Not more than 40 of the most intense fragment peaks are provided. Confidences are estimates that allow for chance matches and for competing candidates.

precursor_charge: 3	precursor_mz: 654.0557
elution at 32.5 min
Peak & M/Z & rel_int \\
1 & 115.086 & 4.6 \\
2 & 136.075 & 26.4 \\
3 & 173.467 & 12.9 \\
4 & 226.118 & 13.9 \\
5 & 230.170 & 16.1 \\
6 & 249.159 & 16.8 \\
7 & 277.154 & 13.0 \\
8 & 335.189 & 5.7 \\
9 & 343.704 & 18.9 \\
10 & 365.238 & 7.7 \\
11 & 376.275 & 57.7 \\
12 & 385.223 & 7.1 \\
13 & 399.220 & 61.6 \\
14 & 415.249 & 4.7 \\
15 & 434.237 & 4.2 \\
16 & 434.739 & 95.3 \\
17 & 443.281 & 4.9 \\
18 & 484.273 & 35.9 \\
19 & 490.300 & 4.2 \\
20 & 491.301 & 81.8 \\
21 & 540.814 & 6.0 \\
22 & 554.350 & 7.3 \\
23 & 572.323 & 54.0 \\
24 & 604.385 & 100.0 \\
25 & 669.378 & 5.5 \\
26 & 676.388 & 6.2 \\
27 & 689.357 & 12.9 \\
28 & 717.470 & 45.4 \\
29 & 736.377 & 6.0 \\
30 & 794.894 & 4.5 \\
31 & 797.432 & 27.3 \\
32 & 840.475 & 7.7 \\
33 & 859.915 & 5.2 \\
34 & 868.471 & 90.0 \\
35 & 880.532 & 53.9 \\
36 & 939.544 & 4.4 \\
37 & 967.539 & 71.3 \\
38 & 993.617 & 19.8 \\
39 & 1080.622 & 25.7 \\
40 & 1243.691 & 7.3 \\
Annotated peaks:
- 376.275: y1+ +K(tmt)
- 491.301: y2+ +D
- 604.385: y3+ +I
- 717.470: y4+ +L
- 880.532: y5+ +Y
- 993.617: y6+ +I
- 443.281: b2+ +(tmt)-VN
- 572.323: b3+ +E
- 669.378: b4+ +P
- 797.432: b5+ +Q
- 868.471: b6+ +A
- 967.539: b7+ +V
- 1080.622: b8+ +I
- 1243.691: b9+ +Y
- 840.475: a6+
- 939.544: a7+
- 226.118: int(PQ)
- 249.159: int(IY-CO)
- 277.154: int(IY)
- 136.075: imm. Y
- 230.170: intact tag
Putative peptide: (tmt)-VNEPQAVIYLIDK(tmt) - 0.99
Mods: a TMT 6/10/11-plex tag on the N-terminus and a TMT 6/10/11-plex tag on K13
Monoisotopic mass: 1959.1447 Da
Error: +0.3 ppm
Explained intensity: 71%
Species: Chaetomium thermophilum
Observed mass: 1959.145 Da

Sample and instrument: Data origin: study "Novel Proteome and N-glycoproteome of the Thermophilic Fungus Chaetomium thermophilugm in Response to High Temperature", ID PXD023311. In terms of species, the sample is from Thermochaetoides thermophila. The sample: strain: CGMCC 3.17990; material: mycelium; medium: CCM medium; time: 3 days growth; temperature: 30, 50 and 55 °C mixed in one TMT set; fraction: 6. Cleavage enzyme: trypsin. Mass spectrometer Q Exactive Plus, fragmentation HCD.